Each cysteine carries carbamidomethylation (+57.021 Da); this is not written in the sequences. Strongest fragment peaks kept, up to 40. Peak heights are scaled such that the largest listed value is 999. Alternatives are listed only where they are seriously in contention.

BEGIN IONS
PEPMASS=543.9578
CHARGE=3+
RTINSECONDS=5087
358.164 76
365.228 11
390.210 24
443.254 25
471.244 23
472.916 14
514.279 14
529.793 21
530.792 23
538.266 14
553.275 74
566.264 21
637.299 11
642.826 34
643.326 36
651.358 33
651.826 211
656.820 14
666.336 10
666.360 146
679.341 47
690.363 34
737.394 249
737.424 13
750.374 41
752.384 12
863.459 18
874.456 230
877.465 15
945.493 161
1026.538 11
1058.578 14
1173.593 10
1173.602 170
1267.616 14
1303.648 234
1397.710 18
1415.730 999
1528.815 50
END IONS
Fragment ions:
390.210: y3
553.275: y4
666.360: y5
737.394: y6
874.456: y7
945.493: y8
1058.578: y9
529.793: y9^2
1173.602: y10
651.826: y11^2
1415.730: y12
1528.815: y13
642.826: y11-18^2
1397.710: y12-18
358.164: int(IED)
471.244: int(LIED)
643.326: y11-18^2 isotope
Candidate peptides:
* TLIEDIAHALYQSR - firm
Modified residues: none; Chemical formula: C72H116N20O23; Calculated mass: 1628.8522 Da; Measured neutral mass: 1628.852 Da

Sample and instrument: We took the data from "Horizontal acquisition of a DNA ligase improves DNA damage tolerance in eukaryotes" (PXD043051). Source organism: Adineta vaga. Conditions of this sample: material: whole animal soluble protein extract. Digestion enzyme: trypsin. Acquisition instrument: timsTOF Pro.